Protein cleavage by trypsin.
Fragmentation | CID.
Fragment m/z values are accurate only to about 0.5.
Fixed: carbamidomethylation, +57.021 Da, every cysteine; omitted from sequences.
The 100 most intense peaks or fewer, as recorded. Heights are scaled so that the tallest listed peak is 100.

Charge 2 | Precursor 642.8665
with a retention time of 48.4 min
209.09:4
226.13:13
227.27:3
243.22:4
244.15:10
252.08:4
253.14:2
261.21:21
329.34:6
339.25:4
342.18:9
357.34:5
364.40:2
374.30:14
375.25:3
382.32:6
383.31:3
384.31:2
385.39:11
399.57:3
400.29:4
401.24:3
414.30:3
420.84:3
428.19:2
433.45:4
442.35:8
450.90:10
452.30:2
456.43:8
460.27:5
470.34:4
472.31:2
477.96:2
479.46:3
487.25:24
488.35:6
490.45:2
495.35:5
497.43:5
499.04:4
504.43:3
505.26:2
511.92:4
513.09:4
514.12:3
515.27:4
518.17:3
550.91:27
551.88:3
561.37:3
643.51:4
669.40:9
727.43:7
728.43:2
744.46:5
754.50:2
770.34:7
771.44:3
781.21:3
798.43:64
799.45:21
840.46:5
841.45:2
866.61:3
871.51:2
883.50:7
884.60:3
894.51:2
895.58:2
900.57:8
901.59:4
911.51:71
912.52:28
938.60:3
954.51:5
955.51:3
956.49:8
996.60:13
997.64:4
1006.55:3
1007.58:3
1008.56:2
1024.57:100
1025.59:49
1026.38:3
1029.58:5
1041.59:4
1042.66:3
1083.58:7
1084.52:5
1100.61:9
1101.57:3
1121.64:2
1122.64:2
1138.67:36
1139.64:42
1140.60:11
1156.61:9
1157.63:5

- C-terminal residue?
  Lysine (K)

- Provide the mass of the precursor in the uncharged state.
  In daltons, 1283.718, from (m/z − 1.00728) × 2.

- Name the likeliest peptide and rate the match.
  {"ALAERQELLNK": "99%"}

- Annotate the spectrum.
  261.21 [y2 +NK]; 374.30 [y3 +L]; 487.25 [y4 +L]; 744.46 [y6 +QE]; 900.57 [y7 +R]; 450.90 [y7++]; 1029.58 [y8 +E]; 1100.61 [y9 +A]; 550.91 [y9++]; 385.39 [b4]; 669.40 [b6 +RQ]; 798.43 [b7 +E]; 911.51 [b8 +L]; 1024.57 [b9 +L]; 1138.67 [b10 +N]; 243.22 [y2-H2O]; 244.15 [y2-NH3]; 470.34 [y4-NH3]; 727.43 [y6-NH3]; 1083.58 [y9-NH3]; 894.51 [b8-NH3]; 1006.55 [b9-H2O]; 1007.58 [b9-NH3]; 1121.64 [b10-NH3]; 996.60 [a9]; 375.25 [y3 iso1]; 488.35 [y4 iso1]; 728.43 [y6-NH3 iso1]; 799.45 [b7 iso1]; 901.59 [y7 iso1]; 912.52 [b8 iso1]; 1008.56 [b9-NH3 iso1]; 1025.59 [b9 iso1]; 1084.52 [y9-NH3 iso1]; 1101.57 [y9 iso1]; 1122.64 [b10-NH3 iso1]